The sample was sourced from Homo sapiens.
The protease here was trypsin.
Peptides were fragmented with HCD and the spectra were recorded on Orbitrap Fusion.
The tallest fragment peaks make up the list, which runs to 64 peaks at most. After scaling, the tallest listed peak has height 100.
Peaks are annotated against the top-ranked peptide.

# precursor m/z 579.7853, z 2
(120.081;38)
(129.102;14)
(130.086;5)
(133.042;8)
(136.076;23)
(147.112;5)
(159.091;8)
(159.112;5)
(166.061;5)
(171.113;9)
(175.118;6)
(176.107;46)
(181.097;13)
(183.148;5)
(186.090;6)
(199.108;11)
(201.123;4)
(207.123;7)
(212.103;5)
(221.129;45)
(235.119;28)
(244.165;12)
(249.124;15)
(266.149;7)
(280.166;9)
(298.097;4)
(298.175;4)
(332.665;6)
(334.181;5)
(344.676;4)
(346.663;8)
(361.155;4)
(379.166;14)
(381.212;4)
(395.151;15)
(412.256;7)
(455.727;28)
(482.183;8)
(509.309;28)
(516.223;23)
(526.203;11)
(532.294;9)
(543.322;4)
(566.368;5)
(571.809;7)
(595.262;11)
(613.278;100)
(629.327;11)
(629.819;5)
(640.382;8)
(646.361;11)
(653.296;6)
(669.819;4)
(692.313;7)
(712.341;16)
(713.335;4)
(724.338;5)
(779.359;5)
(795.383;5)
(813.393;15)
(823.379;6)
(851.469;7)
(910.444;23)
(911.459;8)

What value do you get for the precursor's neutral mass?
A neutral mass of 1157.556 Da follows from (m/z − 1.00728) × 2.

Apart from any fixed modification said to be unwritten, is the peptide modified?
Yes, namely carbamidomethylation on C8.

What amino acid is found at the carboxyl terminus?
Leucine or isoleucine [L/I].

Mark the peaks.
y3 379.166, y4 516.223, y5 613.278, y6 712.341, y7 813.393, y8 910.444, y8++ 455.727, b2 249.124, y2-H2O 201.123, y3-H2O 361.155, y5-H2O 595.262, y7-H2O 795.383, a2 221.129, int(TP-CO) 171.113, int(TP-H2O) 181.097, int(TP) 199.108, int(PH-CO) 207.123, int(PH) 235.119, int(PTV-H2O) 280.166, int(HC(cam)) 298.097, int(PTV) 298.175, int(PHC(cam)) 395.151, int(PHC(cam)S) 482.183, Imm-F 120.081, Imm-C(cam) 133.042

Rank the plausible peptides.
FTPTVPHC(cam)SL - confident, 99%

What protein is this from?
Cytosolic iron-sulfur assembly component 2A (CIAO2A, Q9H5X1), residues 83 to 92.

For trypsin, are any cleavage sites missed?
No site was missed.

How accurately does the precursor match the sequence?
Referenced to the computed m/z of 579.7842, the error is +1.8 ppm.

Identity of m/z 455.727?
The peak at m/z 455.727 comes from y8++, that is, the last 8 residues (PTVPHCSL), charge 2+.